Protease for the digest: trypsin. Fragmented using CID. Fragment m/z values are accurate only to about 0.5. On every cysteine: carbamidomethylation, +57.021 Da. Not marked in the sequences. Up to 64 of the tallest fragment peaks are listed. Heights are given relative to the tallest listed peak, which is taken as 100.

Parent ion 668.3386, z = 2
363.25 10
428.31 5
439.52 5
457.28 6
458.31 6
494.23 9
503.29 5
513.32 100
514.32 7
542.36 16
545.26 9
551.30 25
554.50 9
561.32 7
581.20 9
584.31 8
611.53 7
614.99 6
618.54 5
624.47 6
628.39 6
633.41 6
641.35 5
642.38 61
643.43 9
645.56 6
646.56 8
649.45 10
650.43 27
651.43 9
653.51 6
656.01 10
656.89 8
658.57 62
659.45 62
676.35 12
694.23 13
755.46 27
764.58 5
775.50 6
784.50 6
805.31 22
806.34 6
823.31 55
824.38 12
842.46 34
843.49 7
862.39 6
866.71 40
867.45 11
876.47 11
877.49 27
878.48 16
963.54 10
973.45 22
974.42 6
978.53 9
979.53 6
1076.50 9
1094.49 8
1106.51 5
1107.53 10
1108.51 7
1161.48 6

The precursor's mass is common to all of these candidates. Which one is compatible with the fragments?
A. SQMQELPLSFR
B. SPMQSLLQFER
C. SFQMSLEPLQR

C; SFQMSLEPLQR.

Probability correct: 99%
Ions assigned:
y4 513.32
prec-H2O++ 659.45
y5 642.38
b7 823.31
y7 842.46
y6 755.46
y9++ 551.30
y8 973.45
b7-H2O 805.31
b6 694.23
b6-H2O 676.35
b7 iso1 824.38
b3 363.25
b4 494.23
b5 581.20
y5 iso1 643.43
y4 iso1 514.32
y7 iso1 843.49
b10 1161.48
y8 iso1 974.42